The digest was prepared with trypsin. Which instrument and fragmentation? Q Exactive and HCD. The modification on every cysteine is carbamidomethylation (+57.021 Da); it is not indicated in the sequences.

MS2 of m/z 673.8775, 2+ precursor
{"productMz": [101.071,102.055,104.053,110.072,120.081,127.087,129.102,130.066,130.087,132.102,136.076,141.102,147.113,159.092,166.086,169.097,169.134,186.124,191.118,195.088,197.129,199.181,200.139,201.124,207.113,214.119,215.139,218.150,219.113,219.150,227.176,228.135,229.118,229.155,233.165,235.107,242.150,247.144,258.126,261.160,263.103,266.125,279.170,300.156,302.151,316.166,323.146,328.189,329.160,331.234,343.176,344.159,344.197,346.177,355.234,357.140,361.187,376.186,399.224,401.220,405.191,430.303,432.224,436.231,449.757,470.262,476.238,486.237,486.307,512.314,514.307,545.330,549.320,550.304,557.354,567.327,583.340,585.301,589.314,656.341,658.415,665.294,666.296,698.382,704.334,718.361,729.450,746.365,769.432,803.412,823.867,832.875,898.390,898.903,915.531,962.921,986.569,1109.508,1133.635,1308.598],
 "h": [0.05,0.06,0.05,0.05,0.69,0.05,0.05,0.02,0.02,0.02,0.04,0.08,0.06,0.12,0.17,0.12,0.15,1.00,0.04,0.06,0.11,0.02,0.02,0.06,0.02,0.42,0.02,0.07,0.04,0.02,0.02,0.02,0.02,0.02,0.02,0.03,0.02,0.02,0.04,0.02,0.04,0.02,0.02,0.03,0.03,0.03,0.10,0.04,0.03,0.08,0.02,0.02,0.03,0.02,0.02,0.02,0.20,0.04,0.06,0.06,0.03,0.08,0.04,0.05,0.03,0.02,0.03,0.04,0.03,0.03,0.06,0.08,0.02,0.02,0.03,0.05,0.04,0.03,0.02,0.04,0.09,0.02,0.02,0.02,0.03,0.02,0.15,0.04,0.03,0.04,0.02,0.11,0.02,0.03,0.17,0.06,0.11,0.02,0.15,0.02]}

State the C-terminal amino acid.
That is lysine (K).

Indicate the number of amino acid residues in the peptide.
Residue count: 12.

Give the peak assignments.
186.124 -> a_2, 120.081 -> Imm-F, 214.119 -> b_2, 361.187 -> b_3, 915.531 -> y_8, 1133.635 -> y_10, 729.450 -> y_7, 159.092 -> Imm-W, 986.569 -> y_9, 658.415 -> y_6, 430.303 -> y_4, 331.234 -> y_3, 545.330 -> y_5, 218.150 -> y_2, 201.124 -> y_2-NH3, 399.224 -> int ALDV, 147.113 -> y_1, 567.327 -> y_10 2+, 129.102 -> y_1-H2O, 191.118 -> int FA-CO, 486.237 -> int WALD, 258.126 -> int AW, 432.224 -> b_4, 328.189 -> int LDV, 219.113 -> int FA, 329.160 -> int AWA, 405.191 -> int FAW, 449.757 -> y_8-NH3 2+, 300.156 -> int ALD, 343.176 -> b_3-H2O, 219.150 -> int VF-CO, 344.159 -> b_3-NH3, 247.144 -> int VF, 130.087 -> y_1-NH3, 200.139 -> y_2-H2O, 229.118 -> int LD

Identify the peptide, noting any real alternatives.
NVFAWALDVLAK - 0.99

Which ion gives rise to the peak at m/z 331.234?
Peak m/z 331.234 -> y_3: the last 3 residues (LAK), charge 1+.

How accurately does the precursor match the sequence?
m/z (calc) = 673.8770; error = +0.8 ppm.

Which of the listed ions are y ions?
y1, y2, y3, y4, y5, y6, y7, y8, y9 and y10.

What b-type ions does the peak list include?
b2, b3 and b4.